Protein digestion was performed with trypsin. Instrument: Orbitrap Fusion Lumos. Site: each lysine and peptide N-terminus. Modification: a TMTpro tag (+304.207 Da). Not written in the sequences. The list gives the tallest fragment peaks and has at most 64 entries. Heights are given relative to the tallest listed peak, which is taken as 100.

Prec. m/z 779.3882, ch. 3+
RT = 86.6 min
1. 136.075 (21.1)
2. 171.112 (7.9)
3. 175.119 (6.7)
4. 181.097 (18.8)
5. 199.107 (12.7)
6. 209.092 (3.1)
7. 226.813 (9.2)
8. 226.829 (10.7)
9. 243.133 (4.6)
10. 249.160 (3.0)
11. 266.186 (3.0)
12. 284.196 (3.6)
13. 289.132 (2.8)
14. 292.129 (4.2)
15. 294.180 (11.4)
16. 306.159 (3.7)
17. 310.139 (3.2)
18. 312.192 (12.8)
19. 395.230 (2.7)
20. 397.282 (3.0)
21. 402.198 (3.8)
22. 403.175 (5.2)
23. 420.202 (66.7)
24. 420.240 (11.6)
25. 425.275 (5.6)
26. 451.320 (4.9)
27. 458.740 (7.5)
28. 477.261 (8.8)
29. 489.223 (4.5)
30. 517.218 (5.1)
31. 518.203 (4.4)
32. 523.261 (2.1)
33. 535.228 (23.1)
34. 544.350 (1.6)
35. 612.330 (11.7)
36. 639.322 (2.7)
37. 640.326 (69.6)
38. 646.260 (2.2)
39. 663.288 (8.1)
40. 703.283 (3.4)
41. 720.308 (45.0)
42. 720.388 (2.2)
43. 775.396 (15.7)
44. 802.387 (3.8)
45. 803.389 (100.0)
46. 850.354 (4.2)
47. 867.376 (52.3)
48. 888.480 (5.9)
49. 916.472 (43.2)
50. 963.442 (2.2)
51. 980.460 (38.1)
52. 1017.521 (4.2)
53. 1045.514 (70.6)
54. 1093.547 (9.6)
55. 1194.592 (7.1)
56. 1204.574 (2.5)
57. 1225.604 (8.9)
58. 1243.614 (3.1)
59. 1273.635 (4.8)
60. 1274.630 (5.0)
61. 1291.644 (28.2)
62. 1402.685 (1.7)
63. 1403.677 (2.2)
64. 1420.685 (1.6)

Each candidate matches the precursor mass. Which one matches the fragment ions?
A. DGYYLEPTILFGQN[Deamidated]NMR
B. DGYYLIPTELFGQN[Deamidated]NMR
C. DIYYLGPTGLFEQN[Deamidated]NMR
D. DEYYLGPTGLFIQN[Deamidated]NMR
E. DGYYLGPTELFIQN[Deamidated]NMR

Result: A, DGYYLEPTILFGQN[Deamidated]NMR. Per candidate, the matched b and y ions number 19 for A, 14 for B, 6 for C, 11 for D and 11 for E.

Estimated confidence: very strong
Peak identities: 136.075 (imm(Y)) | 171.112 (int PT-CO) | 175.119 (y(1)) | 181.097 (int PT-H2O) | 199.107 (int PT) | 243.133 (int LE) | 289.132 (y(2)-NH3) | 294.180 (int PTI-H2O) | 306.159 (y(2)) | 312.192 (int PTI) | 403.175 (y(3)-NH3) | 420.202 (y(3)) | 420.240 (b(1)) | 425.275 (int PTIL) | 477.261 (b(2)) | 517.218 (y(4)-H2O) | 518.203 (y(4)-NH3) | 535.228 (y(4)) | 612.330 (a(3)) | 640.326 (b(3)) | 646.260 (y(5)-NH3) | 663.288 (y(5)) | 703.283 (y(6)-NH3) | 720.308 (y(6)) | 775.396 (a(4)) | 803.389 (b(4)) | 850.354 (y(7)-NH3) | 867.376 (y(7)) | 888.480 (a(5)) | 916.472 (b(5)) | 963.442 (y(8)-NH3) | 980.460 (y(8)) | 1017.521 (a(6)) | 1045.514 (b(6)) | 1093.547 (y(9)) | 1194.592 (y(10)) | 1225.604 (b(8)-H2O) | 1243.614 (b(8)) | 1273.635 (y(11)-H2O) | 1274.630 (y(11)-H2O iso1) | 1291.644 (y(11)) | 1402.685 (y(12)-H2O) | 1403.677 (y(12)-H2O iso1) | 1420.685 (y(12))